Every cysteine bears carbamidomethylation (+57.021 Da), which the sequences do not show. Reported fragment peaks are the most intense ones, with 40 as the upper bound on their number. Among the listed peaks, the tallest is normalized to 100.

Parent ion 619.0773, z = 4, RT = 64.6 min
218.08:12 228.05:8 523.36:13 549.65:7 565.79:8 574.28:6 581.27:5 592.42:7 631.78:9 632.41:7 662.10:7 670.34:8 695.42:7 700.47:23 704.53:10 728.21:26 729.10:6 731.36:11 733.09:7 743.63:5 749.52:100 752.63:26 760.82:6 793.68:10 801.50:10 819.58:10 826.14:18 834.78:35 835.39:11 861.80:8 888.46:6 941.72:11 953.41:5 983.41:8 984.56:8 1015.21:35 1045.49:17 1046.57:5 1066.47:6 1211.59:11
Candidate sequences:
  [+27.9949]-AKM[+15.9949]DELRPLIPVLEEYKADAK [65%]
  AK[+27.9949]M[+15.9949]DELRPLIPVLEEYKADAK [20%]
Peak identities for the first candidate: y2 218.08; y6 695.42; y8 953.41; y9 1066.47; y11++ 631.78; y14++ 793.68; y17+++ 662.10; y18+++ 700.47; y19+++ 749.52; b2 228.05; b7 888.46; b9++ 549.65; b10 1211.59; b12++ 704.53; b13++ 760.82; y10-H2O++ 574.28; y14-H2O+++ 523.36; y17-H2O++ 983.41

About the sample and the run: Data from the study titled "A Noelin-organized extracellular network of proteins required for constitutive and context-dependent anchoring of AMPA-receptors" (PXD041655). Organisms in this study: Mus musculus and Rattus norvegicus. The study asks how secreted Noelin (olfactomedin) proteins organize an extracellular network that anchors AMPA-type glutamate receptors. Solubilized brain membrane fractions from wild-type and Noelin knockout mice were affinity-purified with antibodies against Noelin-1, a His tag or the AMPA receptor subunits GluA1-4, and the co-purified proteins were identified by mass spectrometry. Sample conditions: method: Orbitrap Elite, nanoLC-MS/MS, CID top-10, positive; genotype: wild type; treatment: affinity purification with anti-His-tag antibody. The proteins had been digested by trypsin. For these spectra the fragmentation method was CID. Fragment tolerance: 0.5 m/z.